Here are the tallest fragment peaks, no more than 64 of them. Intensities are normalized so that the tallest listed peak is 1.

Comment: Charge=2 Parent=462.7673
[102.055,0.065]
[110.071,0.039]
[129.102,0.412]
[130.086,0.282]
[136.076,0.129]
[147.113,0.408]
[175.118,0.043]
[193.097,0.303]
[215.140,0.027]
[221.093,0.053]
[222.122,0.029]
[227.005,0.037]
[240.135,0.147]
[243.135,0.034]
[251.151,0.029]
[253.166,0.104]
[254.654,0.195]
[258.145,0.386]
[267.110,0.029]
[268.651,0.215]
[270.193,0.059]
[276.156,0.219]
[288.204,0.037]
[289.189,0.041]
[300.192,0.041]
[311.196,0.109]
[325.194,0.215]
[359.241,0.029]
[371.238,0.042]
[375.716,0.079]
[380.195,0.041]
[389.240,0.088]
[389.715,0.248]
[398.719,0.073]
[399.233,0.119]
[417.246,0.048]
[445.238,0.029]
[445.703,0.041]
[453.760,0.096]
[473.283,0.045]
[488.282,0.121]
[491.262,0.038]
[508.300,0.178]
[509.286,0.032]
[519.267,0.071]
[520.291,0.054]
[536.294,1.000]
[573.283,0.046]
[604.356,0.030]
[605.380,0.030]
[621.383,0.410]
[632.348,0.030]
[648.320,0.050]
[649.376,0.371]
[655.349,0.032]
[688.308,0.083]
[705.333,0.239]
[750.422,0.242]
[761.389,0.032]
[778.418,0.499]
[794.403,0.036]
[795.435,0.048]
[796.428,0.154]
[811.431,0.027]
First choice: IREHLEK, probability 95%
Chemical formula: C40H69N13O12
Monoisotopic mass: 923.5189 Da
Cleavages seen: 5 of 6
Order not shown by the fragments: I1-R2
What each peak is: 536.29 (b4) | 778.42 (b6) | 129.10 (y1-H2O) | 621.38 (a5) | 147.11 (y1) | 258.15 (y2-H2O) | 649.38 (b5) | 130.09 (y1-NH3) | 389.72 (b6++) | 750.42 (a6) | 276.16 (y2) | 325.19 (b5++) | 268.65 (b4++) | 508.30 (a4) | 399.23 (b3) | 253.17 (b2-NH3) | 453.76 (precursor-H2O++) | 389.24 (y3) | 519.27 (b4-NH3) | 102.06 (imm E) | 270.19 (b2) | 371.24 (a3) | 380.20 (int(EHL)) | 110.07 (imm H) | 243.14 (int(LE)) | 655.35 (y5) | 761.39 (b6-NH3) | 632.35 (b5-NH3) | 267.11 (int(EH)) | 251.15 (int(HL)) | 215.14 (int(LE-CO))

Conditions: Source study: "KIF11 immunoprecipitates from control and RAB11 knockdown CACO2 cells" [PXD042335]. Biological source: Homo sapiens. Sample conditions: strain: Caco2; material: cell lysate immunoprecipitate. Proteins were digested with trypsin. Setup: Q Exactive HF, HCD.